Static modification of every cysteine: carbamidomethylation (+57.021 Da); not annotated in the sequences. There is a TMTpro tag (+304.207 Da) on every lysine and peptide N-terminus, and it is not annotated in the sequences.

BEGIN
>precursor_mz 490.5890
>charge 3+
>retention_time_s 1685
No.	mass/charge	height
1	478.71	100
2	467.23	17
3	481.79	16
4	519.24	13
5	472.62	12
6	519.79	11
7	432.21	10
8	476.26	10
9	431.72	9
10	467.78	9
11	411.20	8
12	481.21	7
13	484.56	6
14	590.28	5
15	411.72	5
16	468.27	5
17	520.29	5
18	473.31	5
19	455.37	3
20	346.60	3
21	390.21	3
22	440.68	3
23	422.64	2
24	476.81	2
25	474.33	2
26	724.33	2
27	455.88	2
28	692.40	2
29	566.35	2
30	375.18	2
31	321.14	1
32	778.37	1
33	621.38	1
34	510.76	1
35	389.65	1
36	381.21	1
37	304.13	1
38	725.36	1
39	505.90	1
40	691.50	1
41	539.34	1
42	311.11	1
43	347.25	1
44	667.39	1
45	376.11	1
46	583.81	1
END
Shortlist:
1) TGTGASTASGAER - high, 90%
Mods: only the fixed ones
Calculated mass: 1468.7442 Da
Intensity explained: 26%
Bonds covered: 3 of 12
Protein match: O-methyltransferase (KY5_8024, A0A291QN97)
Protein positions: 205-217
Protein's organism: Streptomyces formicae
Precursor neutral mass: 1468.745 Da
Residues the ladder does not order: T1-T7, G10-R13
Peaks accounted for: 431.72 [b7-H2O^2], 432.21 [y4], 440.68 [b7^2], 467.23 [b8-H2O^2], 476.26 [b8^2], 519.24 [y5], 519.79 [b9^2], 590.28 [y6]

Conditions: Source species: Streptomyces formicae. Sample conditions: material: whole-cell biomass; medium: SFM agar; time: 5 days growth. Proteolytic enzyme: trypsin. Mass spectrometer: Orbitrap Eclipse. Fragmentation method: CID. Low-resolution MS/MS; allow 0.5 m/z on fragment masses.